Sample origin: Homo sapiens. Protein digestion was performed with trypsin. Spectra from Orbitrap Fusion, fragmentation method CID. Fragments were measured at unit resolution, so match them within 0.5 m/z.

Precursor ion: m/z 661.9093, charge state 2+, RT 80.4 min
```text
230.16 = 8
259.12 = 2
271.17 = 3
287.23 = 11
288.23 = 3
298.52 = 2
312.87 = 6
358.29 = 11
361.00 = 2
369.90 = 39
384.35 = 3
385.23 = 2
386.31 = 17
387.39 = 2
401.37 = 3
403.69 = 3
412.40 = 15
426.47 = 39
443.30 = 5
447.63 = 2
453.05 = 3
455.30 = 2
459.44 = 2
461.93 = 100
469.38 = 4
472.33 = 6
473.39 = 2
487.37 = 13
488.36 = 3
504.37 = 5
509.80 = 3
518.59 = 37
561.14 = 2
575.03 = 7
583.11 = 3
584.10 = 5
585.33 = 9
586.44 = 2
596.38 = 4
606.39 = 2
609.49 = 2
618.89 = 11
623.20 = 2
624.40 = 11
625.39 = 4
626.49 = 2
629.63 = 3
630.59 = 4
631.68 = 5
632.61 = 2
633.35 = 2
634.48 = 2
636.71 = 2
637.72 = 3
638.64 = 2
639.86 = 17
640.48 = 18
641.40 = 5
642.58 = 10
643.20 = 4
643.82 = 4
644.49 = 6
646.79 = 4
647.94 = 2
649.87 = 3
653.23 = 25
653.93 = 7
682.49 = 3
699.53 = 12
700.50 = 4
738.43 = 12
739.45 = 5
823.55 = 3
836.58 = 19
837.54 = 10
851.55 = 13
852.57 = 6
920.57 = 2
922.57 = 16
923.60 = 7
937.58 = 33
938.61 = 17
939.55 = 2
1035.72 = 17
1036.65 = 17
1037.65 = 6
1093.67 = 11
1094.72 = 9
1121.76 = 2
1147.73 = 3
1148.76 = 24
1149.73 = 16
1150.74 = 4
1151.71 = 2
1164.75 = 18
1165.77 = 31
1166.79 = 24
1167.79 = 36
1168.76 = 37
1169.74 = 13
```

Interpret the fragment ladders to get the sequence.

The neutral mass of the precursor (m/z 661.9093, 2+) is 1321.804 Da.

We read the y series from the C-terminus, starting from water plus a proton (19.018):
y2 288.23: +269.21 = a mass that would fit L/I + R
y3 401.37: +113.14 = L/I
y4 472.33: +70.96 = A
y5 585.33: +113.00 = L/I
y6 699.53: +114.20 = N
y7 836.58: +137.05 = H
y8 937.58: +101.00 = T
y9 1036.65: +99.07 = V
Remaining mass between the last y ion and MH+: 286.16 = G with the terminal +229.16

b ions read from the N-terminal end; the starting point is a proton (1.007):
b1 287.23: +286.22 = G with the terminal +229.16
b2 386.31: +99.08 = V
b3 487.37: +101.06 = T
b4 624.40: +137.03 = H
b5 738.43: +114.03 = N
b6 851.55: +113.12 = L/I
b7 922.57: +71.02 = A
b8 1035.72: +113.15 = L/I
b9 1148.76: +113.04 = L/I
Taking water and the last b ion from MH+ leaves 156.04 = R

The spectrum matches [TMT6plex]-GVTHNIALLR, whose calculated mass is 1321.803 Da. The steps do not tell L from I, so the letters chosen there are not shown by the ladders.

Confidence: confident, 99%
Explained peaks:
m/z 287.23: b_1
m/z 288.23: y_2
m/z 358.29: a_2
m/z 369.90: b_5^2
m/z 384.35: y_3-NH3
m/z 386.31: b_2
m/z 387.39: b_2 13C
m/z 401.37: y_3
m/z 426.47: b_6^2
m/z 455.30: y_4-NH3
m/z 459.44: a_3
m/z 461.93: b_7^2
m/z 472.33: y_4
m/z 473.39: y_4 13C
m/z 487.37: b_3
m/z 488.36: b_3 13C
m/z 518.59: b_8^2 or y_9^2
m/z 585.33: y_5
m/z 586.44: y_5 13C
m/z 596.38: a_4
m/z 606.39: b_4-H2O
m/z 624.40: b_4
m/z 625.39: b_4 13C
m/z 653.23: parent-H2O^2
m/z 682.49: y_6-NH3
m/z 699.53: y_6
m/z 700.50: y_6 13C
m/z 738.43: b_5
m/z 739.45: b_5 13C
m/z 823.55: a_6
m/z 836.58: y_7
m/z 837.54: y_7 13C
m/z 851.55: b_6
m/z 852.57: b_6 13C
m/z 920.57: y_8-NH3
m/z 922.57: b_7
m/z 923.60: b_7 13C
m/z 937.58: y_8
m/z 938.61: y_8 13C
m/z 1035.72: b_8
m/z 1036.65: y_9
m/z 1037.65: y_9 13C
m/z 1148.76: b_9
m/z 1149.73: b_9 13C